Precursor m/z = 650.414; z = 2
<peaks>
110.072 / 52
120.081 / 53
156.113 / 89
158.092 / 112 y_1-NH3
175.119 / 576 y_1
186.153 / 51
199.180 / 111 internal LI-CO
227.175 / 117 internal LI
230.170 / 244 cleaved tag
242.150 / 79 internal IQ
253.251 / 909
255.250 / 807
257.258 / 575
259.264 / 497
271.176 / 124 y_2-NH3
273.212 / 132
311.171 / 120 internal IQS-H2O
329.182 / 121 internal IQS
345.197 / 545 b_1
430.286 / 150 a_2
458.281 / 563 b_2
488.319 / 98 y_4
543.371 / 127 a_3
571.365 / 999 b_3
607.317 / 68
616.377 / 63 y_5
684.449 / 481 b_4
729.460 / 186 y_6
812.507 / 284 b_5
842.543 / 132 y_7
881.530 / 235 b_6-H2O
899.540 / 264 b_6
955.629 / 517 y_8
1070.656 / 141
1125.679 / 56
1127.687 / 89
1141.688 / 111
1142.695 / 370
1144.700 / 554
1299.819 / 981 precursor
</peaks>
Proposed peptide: [+229.1629]-DLIIQSLLR
Reliability: high, 99%
Other candidates: none
Mods: a TMT 6/10/11-plex tag on the N-terminus | Calculated mass: 1298.8125 Da | Cleavages seen: 7 of 8 | Protein's organism: Pisum sativum

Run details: The analysed material came from Lathyrus oleraceus subsp. oleraceus. Experimental condition: material: seed protein isolate. Digest: trypsin. Run on Q Exactive.